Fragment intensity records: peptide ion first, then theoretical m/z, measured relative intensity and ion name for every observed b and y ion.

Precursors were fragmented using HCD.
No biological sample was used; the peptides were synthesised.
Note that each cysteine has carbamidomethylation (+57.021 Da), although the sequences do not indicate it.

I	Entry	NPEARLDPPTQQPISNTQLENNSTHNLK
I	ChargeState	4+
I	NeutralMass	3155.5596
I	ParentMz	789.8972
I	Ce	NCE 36
peak	Product m/z	Relative intensity	Annotation
1	1599.772	60	y14
2	1398.697	40	y12
3	1347.665	40	b12
4	1297.650	40	y11
5	1219.607	50	b11
6	1169.591	120	y10
7	1091.548	70	b10
8	1056.507	190	y9
9	928.450	90	b25^3
10	927.464	160	y8
11	905.458	70	y16^2
12	893.448	120	b8
13	813.421	90	y7
14	800.390	60	y14^2
15	796.395	999	b7
16	699.852	40	y12^2
17	699.378	120	y6
18	681.368	40	b6
19	674.336	70	b12^2
20	612.346	70	y5
21	585.299	80	y10^2
22	568.284	110	b5
23	546.278	40	b10^2
24	511.299	130	y4
25	495.754	70	b9^2
26	447.227	70	b8^2
27	398.701	60	b7^2
28	374.240	150	y3
29	341.146	50	b3
30	260.197	40	y2
31	212.103	160	b2
32	147.113	100	y1

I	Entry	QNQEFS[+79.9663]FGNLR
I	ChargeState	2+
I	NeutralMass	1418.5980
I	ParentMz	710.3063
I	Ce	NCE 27
peak	Product m/z	Relative intensity	Annotation
1	1049.445	340	y8
2	920.403	699	y7
3	773.334	989	y6
4	606.336	589	y5
5	459.267	999	y4
6	371.167	310	b3
7	288.203	190	y2
8	243.109	819	b2
9	175.119	599	y1

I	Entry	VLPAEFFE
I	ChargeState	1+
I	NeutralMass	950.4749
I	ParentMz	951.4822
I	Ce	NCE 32
peak	Product m/z	Relative intensity	Annotation
1	852.414	60	y7
2	804.429	40	b7
3	739.330	999	y6
4	657.361	140	b6
5	642.277	20	y5
6	571.240	70	y4
7	510.292	140	b5
8	442.197	120	y3
9	381.250	60	b4
10	310.213	90	b3
11	295.129	420	y2
12	213.160	190	b2
13	148.060	40	y1

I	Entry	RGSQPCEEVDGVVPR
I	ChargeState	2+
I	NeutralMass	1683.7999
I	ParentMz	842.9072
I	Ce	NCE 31
peak	Product m/z	Relative intensity	Annotation
1	1528.706	60	y14
2	1413.643	120	b13
3	1314.574	70	b12
4	1256.594	70	y11
5	1215.506	60	b11
6	1158.484	639	b10
7	1043.458	30	b9
8	944.389	60	b8
9	870.468	50	y8
10	815.346	60	b7
11	741.425	60	y7
12	657.791	20	b12^2
13	642.357	20	y6
14	628.801	20	y11^2
15	608.257	50	b11^2
16	527.330	999	y5
17	522.232	10	b9^2
18	472.698	10	b8^2
19	429.220	60	b4
20	371.240	20	y3
21	301.162	10	b3
22	272.172	120	y2
23	175.119	40	y1

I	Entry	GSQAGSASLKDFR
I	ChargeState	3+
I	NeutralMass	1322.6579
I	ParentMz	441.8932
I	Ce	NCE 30
peak	Product m/z	Relative intensity	Annotation
1	980.516	60	y9
2	923.495	30	y8
3	836.462	70	y7
4	765.425	200	y6
5	678.393	120	y5
6	590.309	30	y11^2
7	565.309	200	y4
8	526.280	390	y10^2
9	490.762	440	y9^2
10	462.251	110	y8^2
11	437.214	160	y3
12	418.735	120	y7^2
13	383.216	100	y6^2
14	344.156	20	b4
15	339.700	30	y5^2
16	322.187	999	y2
17	283.158	20	y4^2
18	273.119	50	b3
19	175.119	50	y1
20	145.061	150	b2